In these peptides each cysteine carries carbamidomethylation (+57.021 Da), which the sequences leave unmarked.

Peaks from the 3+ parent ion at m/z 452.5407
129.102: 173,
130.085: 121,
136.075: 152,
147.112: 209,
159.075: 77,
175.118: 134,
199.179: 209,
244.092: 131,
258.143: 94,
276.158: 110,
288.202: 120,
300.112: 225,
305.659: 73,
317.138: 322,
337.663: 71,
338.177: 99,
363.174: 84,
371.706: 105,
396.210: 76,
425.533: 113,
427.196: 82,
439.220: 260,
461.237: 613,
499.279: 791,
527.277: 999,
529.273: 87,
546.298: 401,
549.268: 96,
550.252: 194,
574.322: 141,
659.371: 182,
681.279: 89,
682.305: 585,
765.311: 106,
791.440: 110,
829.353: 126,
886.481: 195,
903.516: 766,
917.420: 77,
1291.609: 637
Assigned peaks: 129.102 is y1-H2O, 130.085 is y1-NH3, 136.075 is imm(Y), 147.112 is y1, 159.075 is b2 2+, 258.143 is y2-H2O, 276.158 is y2, 300.112 is b2-NH3, 317.138 is b2, 337.663 is b5 2+, 439.220 is y3, 499.279 is a4, 527.277 is b4, 549.268 is y4-H2O, 550.252 is y4-NH3, 682.305 is y5, 829.353 is y6
Sequences that fit: {"CRPLM[Oxidation]DQYEK": 0.99}
Modified residues: oxidation on M5
Elemental formula: C56H90N16O19S2
Explained intensity: 50%
Observed mass: 1354.600 Da
Order not fixed by the main ion series: C1-R2, P3-L4, D6-Q7

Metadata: Species sampled: Drosophila melanogaster. Conditions of this sample: strain: S2 cells; material: nuclear extract; extract: immunoprecipitation eluate. The protease here was trypsin. Recorded on Orbitrap Fusion Lumos.